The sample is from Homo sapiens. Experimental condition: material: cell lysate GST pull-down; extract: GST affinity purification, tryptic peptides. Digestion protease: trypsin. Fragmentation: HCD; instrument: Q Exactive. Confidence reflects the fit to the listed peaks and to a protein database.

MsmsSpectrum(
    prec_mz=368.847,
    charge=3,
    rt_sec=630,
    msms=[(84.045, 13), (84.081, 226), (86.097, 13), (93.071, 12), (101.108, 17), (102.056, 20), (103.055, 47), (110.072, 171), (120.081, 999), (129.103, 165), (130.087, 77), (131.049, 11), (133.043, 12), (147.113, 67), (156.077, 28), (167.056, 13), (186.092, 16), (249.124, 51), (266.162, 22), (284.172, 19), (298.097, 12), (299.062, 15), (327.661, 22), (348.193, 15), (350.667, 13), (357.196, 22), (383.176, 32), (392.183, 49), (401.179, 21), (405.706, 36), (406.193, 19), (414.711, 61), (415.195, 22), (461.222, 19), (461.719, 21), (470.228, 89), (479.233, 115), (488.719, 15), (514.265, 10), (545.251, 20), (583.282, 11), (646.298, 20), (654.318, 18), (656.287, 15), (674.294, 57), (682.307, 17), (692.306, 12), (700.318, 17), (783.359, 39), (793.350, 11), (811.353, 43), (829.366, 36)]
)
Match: FEDRLC[+57.0215]HK (99%)
Modified residues: carbamidomethylation on C6
Calculated monoisotopic mass: 1103.5182 Da
Explained intensity: 77%
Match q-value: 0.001
Protein: Glutathione S-transferase class-mu 26 kDa isozyme (P08515)
Residues: 133-140
Precursor neutral mass: 1103.519 Da
Residues whose order the peaks leave open: R4-C6
Peak labels: imm. E-18 84.045 | imm. K-17 84.081 | imm. L/I 86.097 | imm. K 101.108 | imm. E 102.056 | imm. H 110.072 | imm. F 120.081 | y1-18 129.103 | y1-17 130.087 | imm. C(cam) 133.043 | y1 147.113 | a2 249.124 | y2-18 266.162 | y2 284.172 | int C[+57.0215]H 298.097 | y5^2 357.196 | int EDR 401.179 | y6-18^2 405.706 | y6^2 414.711 | y7-18^2 470.228 | y7^2 479.233 | int EDRL 514.265 | int DRLC[+57.0215] 545.251